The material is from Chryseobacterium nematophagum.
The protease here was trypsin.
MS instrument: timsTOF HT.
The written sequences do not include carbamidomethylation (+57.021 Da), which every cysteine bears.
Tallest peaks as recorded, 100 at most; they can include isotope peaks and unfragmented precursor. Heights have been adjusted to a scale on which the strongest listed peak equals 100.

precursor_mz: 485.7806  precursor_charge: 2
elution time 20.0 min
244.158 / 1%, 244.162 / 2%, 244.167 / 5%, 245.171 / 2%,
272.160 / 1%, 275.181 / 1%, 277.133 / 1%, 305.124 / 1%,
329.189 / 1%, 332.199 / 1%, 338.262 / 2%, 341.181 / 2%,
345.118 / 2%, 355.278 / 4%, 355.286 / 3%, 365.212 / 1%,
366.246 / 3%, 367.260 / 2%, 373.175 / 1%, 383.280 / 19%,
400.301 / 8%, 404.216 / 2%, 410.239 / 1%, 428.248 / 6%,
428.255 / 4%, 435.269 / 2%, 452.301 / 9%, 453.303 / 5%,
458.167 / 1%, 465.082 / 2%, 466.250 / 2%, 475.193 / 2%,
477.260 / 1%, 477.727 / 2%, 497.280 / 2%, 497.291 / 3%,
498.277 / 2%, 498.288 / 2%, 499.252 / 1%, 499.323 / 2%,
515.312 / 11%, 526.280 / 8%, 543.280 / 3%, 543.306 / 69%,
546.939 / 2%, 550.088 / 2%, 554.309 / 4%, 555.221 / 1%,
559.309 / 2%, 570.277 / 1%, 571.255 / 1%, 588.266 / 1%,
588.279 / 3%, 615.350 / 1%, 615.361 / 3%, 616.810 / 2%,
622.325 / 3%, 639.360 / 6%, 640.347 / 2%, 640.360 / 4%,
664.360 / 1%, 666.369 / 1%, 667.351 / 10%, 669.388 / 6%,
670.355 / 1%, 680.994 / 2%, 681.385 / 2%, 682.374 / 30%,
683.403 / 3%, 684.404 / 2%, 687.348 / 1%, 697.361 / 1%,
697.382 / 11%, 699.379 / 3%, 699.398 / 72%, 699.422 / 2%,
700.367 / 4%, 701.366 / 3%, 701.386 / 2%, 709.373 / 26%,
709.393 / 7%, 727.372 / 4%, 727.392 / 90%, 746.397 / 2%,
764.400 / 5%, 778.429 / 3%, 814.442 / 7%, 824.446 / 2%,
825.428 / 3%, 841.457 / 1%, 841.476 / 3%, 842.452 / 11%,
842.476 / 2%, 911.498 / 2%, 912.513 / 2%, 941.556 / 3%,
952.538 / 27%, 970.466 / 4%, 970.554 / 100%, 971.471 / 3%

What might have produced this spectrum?
RLLCPSPK (confidence 99%)

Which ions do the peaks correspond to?
244.17 y2 +PK, 428.25 y4 +PS, 588.28 y5 +C, 814.44 y7 +LL, 383.28 b3 +RLL, 543.31 b4 +C, 272.16 b4^2, 640.35 b5 +P, 727.39 b6 +S, 824.45 b7 +P, 410.24 y4-H2O, 570.28 y5-H2O, 571.26 y5-NH3, 366.25 b3-NH3, 526.28 b4-NH3, 709.37 b6-H2O, 404.22 b7-NH3^2, 355.28 a3, 515.31 a4, 699.40 a6, 477.26 prec-NH3^2, 970.55 prec

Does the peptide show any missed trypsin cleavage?
1, located after R1.